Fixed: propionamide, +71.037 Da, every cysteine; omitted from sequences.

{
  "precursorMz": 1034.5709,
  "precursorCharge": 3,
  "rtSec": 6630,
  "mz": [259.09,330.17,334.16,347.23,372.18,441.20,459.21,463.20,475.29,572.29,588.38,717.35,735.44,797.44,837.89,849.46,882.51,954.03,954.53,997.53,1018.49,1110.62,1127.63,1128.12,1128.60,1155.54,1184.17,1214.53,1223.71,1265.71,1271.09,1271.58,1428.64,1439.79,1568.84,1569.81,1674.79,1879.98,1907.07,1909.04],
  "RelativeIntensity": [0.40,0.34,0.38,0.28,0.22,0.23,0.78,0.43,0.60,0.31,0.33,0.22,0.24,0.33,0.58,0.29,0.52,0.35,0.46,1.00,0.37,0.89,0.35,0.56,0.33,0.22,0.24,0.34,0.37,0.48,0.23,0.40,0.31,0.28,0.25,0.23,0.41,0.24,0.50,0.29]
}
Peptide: SLEEIYLFSLPIKESEIIDFFLGASLK, confident
Matched intensity: 62%
Bond coverage: 16 of 26
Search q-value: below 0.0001
Source protein: Small ribosomal subunit protein uS5 (RPS2, P15880)
Position in protein: 77-103
Protein's organism: Homo sapiens
Precursor neutral mass: 3100.691 Da
Order not fixed by the main ion series: S1-E3, F8-L10, P11-K13, S15-E16, G23-A24, S25-K27
Interpreted peaks: 347.23 -> y3 | 475.29 -> y5 | 588.38 -> y6 | 735.44 -> y7 | 882.51 -> y8 | 997.53 -> y9 | 1110.62 -> y10 | 1223.71 -> y11 | 1439.79 -> y13 | 1568.84 -> y14 | 1907.07 -> y17 | 954.03 -> y17^2+ | 1127.63 -> y20^2+ | 1184.17 -> y21^2+ | 1265.71 -> y22^2+ | 330.17 -> b3 | 459.21 -> b4 | 572.29 -> b5 | 441.20 -> b4-H2O | 717.35 -> b6-H2O | 259.09 -> int EE | 372.18 -> int LEE | 954.53 -> y17^2+ 13C

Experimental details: The origin of the sample is Homo sapiens. Cleavage enzyme: trypsin. Setup: Q Exactive HF, HCD.